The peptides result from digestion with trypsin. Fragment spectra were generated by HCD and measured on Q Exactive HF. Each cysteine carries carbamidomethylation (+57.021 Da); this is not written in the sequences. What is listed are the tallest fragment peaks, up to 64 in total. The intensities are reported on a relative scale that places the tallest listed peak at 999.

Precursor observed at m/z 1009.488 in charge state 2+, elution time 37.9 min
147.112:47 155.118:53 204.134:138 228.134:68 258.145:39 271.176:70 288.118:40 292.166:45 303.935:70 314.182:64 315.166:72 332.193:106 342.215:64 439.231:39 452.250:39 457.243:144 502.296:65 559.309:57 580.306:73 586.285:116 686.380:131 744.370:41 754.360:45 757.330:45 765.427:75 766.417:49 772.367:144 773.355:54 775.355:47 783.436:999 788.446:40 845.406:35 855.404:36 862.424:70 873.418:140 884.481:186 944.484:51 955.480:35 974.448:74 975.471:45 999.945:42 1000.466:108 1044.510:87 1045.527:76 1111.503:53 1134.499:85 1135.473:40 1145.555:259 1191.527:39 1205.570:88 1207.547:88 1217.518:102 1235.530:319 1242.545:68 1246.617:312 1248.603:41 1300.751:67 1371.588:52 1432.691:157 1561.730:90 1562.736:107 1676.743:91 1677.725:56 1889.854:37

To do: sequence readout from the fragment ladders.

The 2+ precursor at m/z 1009.488 corresponds to a neutral mass of 2016.961 Da.

Reading from the C-terminal end, the y series starts at water plus a proton (19.018):
y1 147.112: +128.094 = K
y2 204.134: +57.022 = G
y3 332.193: +128.059 = Q
y5 502.296: +170.103 = a gap, perhaps A + V, or G + L/I
y7 686.380: +184.084 = a gap, perhaps P + S
y8 783.436: +97.056 = P
y9 884.481: +101.045 = T
y10 1044.510: +160.029 = C(+57.02)
y11 1145.555: +101.045 = T
y12 1246.617: +101.062 = T
y13 1432.691: +186.074 = W
y14 1561.730: +129.039 = E
y15 1676.743: +115.013 = D
y ion 1889.854: +213.111 = a gap, perhaps G + R, or N + V
The gap from the last y ion to the whole peptide (MH+) is 128.11, which corresponds to K

Take a proton (1.007) as the start and read the b series from the N-terminus:
b ion 271.176: +270.169 = residues not identified by this step
b ion 342.215: +71.039 = A
b ion 457.243: +115.028 = D
b ion 586.285: +129.042 = E
b ion 772.367: +186.082 = W
b ion 873.418: +101.051 = T
b ion 974.448: +101.030 = T
b ion 1235.530: +261.082 = a gap, perhaps C(+57.02) + T, or M(+15.99) + N

Across the two ladders, b 271.176 to the complement of y 1889.854: 142.05 = residues not identified by this step

Putting the steps together: K(142.05 Da)ADEWTTCTP(184.084 Da)(170.103 Da)QGK. This is not a full sequence.

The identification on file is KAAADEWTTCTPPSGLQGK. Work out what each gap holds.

Gap 142.05 -> AA (142.074)
Gap 184.084 -> PS (184.085)
Gap 170.103 -> GL (170.106)
Whole peptide: calculated 2016.957 Da, measured 2016.961.

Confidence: 0.99
Peaks accounted for: 147.112: y(1), 204.134: y(2), 332.193: y(3), 502.296: y(5), 686.380: y(7), 783.436: y(8), 884.481: y(9), 1044.510: y(10), 1145.555: y(11), 1246.617: y(12), 1432.691: y(13), 1561.730: y(14), 1676.743: y(15), 1889.854: y(18), 271.176: b(3), 342.215: b(4), 457.243: b(5), 586.285: b(6), 772.367: b(7), 873.418: b(8), 974.448: b(9), 1134.499: b(10), 1235.530: b(11), 314.182: y(3)-H2O, 315.166: y(3)-NH3, 765.427: y(8)-H2O, 766.417: y(8)-NH3, 439.231: b(5)-H2O, 754.360: b(7)-H2O, 855.404: b(8)-H2O, 1217.518: b(11)-H2O, 744.370: a(7), 1207.547: a(11), 1000.466: parent-H2O++, 258.145: int SGL, 452.250: int PPSGL, 580.306: int PPSGLQ, 1562.736: y(14) isotope